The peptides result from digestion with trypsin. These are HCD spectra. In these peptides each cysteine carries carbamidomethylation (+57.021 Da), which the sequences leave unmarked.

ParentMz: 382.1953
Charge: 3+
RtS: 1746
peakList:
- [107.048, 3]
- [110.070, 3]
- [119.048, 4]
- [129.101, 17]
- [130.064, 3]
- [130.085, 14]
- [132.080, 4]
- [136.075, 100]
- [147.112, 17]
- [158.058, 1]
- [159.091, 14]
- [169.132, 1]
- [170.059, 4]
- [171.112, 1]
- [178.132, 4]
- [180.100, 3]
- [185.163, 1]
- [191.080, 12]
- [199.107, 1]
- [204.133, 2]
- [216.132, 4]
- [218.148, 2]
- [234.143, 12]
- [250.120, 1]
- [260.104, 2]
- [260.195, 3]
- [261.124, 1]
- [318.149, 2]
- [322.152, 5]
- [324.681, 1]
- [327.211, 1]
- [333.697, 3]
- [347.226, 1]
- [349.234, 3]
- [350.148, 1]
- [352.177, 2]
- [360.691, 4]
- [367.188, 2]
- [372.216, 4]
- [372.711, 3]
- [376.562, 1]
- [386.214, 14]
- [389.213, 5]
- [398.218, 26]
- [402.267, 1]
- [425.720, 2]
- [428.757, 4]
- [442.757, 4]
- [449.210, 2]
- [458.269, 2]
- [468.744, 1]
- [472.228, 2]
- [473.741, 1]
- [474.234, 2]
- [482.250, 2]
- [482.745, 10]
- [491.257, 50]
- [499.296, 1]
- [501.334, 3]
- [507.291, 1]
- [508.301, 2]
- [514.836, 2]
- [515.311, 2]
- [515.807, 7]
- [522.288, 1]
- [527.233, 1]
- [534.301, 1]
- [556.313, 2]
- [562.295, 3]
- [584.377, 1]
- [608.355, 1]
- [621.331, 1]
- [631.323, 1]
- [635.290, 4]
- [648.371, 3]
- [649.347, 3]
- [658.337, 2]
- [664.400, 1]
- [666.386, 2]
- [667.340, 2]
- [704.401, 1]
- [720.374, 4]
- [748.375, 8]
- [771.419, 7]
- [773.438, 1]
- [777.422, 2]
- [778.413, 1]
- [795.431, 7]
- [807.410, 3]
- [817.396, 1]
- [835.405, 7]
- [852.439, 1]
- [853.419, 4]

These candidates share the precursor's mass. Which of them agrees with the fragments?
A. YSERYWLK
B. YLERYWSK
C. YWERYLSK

Selected: C, YWERYLSK.

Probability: 0.99
Ions assigned: 136.08 is imm(Y) | 491.26 is y7 2+ | 398.22 is y6 2+ | 129.10 is y1-H2O | 147.11 is y1 | 159.09 is imm(W) | 130.09 is y1-NH3 | 234.14 is y2 | 482.75 is y7-NH3 2+ | 795.43 is y6 | 322.15 is a2 | 389.21 is y6-H2O 2+ | 635.29 is b4 | 216.13 is y2-H2O | 648.37 is y5-H2O | 562.30 is int. ERYL | 333.70 is y5 2+ | 472.23 is int. WER | 318.15 is b4 2+ | 666.39 is y5 | 449.21 is int. ERY | 482.25 is y7-H2O 2+ | 777.42 is y6-H2O | 347.23 is y3 | 350.15 is b2